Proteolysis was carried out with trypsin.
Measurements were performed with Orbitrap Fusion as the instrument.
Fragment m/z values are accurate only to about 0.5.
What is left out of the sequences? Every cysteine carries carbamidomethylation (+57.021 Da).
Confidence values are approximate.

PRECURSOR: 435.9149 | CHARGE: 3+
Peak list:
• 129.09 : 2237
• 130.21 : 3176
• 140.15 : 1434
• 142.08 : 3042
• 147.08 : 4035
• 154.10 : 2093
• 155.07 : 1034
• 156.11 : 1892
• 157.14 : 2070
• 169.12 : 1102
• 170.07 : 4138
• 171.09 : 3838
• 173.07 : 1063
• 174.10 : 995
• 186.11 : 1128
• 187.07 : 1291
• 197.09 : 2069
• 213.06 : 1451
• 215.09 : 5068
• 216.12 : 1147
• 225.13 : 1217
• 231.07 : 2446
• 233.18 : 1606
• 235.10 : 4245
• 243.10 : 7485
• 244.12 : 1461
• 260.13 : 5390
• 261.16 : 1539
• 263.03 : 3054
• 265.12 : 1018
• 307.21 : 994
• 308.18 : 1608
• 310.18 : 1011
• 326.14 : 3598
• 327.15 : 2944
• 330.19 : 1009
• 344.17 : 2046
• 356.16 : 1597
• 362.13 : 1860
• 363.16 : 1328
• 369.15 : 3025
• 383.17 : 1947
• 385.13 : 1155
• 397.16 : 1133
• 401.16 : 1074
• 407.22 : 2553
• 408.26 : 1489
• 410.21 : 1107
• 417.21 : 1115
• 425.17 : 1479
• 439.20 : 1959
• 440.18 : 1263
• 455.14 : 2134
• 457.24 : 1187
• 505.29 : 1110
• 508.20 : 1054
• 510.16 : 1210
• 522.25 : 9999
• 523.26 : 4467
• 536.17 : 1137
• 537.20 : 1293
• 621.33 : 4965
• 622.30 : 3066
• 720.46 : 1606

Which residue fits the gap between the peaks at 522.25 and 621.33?
The step is 99.08; valine (V) has residue mass 99.07 and matches it.

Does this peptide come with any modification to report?
Nope.

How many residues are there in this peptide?
It has 11 residues.

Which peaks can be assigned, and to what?
147.08 [y1] | 260.13 [y2] | 407.22 [y3] | 522.25 [y4] | 621.33 [y5] | 720.46 [y6] | 425.17 [y7^2+] | 243.10 [b2] | 356.16 [b3] | 457.24 [b4] | 129.09 [y1-H2O] | 225.13 [b2-H2O] | 439.20 [b4-H2O] | 215.09 [a2] | 523.26 [y4 isotope]

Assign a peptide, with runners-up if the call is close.
LELTEVVDFLK
ID confidence: 99%
Next best: none close

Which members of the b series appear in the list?
b2, b3 and b4.

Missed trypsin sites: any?
No missed cleavages.

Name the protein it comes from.
ATP-dependent zinc metalloprotease FtsH (ftsH, Q10Y67), residues 168 to 178.